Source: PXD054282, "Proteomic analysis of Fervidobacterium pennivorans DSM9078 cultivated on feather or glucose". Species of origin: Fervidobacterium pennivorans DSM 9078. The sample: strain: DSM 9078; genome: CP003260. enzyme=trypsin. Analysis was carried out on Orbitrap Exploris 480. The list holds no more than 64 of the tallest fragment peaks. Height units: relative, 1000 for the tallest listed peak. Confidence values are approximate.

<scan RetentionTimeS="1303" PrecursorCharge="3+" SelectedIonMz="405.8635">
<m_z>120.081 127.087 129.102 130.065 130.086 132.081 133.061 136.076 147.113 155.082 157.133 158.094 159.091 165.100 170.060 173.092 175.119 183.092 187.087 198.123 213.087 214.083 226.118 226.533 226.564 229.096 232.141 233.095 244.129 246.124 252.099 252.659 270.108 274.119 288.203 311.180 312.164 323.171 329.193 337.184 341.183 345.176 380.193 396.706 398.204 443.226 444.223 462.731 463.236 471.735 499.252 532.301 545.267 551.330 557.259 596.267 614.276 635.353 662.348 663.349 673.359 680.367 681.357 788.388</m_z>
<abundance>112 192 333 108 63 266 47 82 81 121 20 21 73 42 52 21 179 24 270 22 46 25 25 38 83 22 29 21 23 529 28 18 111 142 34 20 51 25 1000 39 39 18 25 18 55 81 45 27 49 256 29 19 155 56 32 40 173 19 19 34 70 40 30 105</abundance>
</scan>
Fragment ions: y_1 175.119, y_2 232.141, y_3 329.193, y_3++ 165.100, y_4 444.223, y_5 545.267, y_6 673.359, y_6++ 337.184, y_7 788.388, y_8++ 443.226, y_9++ 471.735, b_2 274.119, y_1-NH3 158.094, y_3-H2O 311.180, y_3-NH3 312.164, y_9-H2O++ 462.731, a_2 246.124, internal GP-CO 127.087, internal GP 155.082, internal PD 213.087, internal DK 244.129, internal GPD 270.108, internal PDK 341.183, internal DKT 345.176, internal GPDK 398.204, internal PDKTD 557.259, immonium W 159.091
Sequence: SWGPDKTDPGR
Confidence: 99%
PTMs: none; Chemical formula: C52H78N16O18; Intensity explained: 60%; Observed mass: 1214.569 Da; Order taken from the database: S1-W2